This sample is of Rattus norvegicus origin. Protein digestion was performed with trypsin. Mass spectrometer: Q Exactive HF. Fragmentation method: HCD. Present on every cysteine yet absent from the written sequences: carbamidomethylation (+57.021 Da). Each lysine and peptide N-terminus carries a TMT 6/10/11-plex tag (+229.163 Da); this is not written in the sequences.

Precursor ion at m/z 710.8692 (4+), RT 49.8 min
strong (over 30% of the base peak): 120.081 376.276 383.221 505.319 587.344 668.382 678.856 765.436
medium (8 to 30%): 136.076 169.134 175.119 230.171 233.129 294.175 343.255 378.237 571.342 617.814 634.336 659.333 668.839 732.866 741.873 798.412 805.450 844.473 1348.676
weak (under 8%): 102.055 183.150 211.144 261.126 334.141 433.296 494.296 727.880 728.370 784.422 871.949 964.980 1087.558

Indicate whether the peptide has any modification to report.
No modification to report.

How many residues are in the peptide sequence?
19 residues long.

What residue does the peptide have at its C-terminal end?
It is lysine (K).

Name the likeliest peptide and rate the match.
NLNPHWNETFLFEGFPYEK (99%)

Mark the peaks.
E immonium: 102.055
F immonium: 120.081
Y immonium: 136.076
cleaved tag: 230.171
internal PY-CO: 233.129
internal PY: 261.126
internal FEG: 334.141
y1: 376.276
y4++: 383.221
y2: 505.319
b3: 571.342
b8++: 617.814
b9-H2O++: 659.333
b10-H2O++: 732.866
b10++: 741.873
y4: 765.436
b11++: 798.412
b5: 805.450
b12++: 871.949
b14++: 964.980
b7-H2O: 1087.558

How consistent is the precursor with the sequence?
By calculation the m/z is 710.8667, which means an error of +3.6 ppm.

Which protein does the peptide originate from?
Synaptotagmin-7 (Syt7, Q62747), residues 195 to 213.